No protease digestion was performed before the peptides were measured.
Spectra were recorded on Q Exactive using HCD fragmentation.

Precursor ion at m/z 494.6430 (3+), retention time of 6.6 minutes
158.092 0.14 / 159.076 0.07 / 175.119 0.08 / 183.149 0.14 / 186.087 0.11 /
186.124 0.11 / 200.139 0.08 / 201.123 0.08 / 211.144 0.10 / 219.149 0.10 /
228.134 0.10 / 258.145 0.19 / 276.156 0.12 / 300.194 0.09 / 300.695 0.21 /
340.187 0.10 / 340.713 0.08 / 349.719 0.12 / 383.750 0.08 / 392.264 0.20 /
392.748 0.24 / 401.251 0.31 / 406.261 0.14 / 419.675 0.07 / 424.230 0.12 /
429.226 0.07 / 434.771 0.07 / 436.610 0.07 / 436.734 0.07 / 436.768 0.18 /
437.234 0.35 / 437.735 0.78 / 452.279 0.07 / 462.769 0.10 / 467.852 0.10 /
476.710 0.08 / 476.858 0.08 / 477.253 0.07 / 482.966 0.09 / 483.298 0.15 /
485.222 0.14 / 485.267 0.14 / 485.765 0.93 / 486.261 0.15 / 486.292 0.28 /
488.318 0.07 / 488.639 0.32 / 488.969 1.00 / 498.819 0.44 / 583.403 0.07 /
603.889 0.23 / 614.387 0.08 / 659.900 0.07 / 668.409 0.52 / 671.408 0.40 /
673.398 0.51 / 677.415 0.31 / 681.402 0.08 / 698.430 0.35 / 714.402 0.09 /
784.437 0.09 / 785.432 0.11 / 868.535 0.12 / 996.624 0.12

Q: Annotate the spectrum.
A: y2 276.156, y4 486.292, y5 614.387, y6 671.408, y7^2 392.748, y12^2 677.415, b5 583.403, b6 698.430, b6^2 349.719, b7^2 406.261, b8 868.535, b8^2 434.771, b9 996.624, b9^2 498.819, b11^2 603.889, b12^2 668.409, y2-18 258.145, b6-17 681.402, b6-18^2 340.713, b12-17^2 659.900, parent-18^3 488.639, parent-17^3 488.969, internal PI-28 183.149, internal GK 186.124, internal PI 211.144, internal PIE 340.187

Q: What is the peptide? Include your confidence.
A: KLRGKDIGKPIEK
Probability: 99%

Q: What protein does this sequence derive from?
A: Endothelial differentiation-related factor 1 (EDF1, O60869), residues 131 to 143.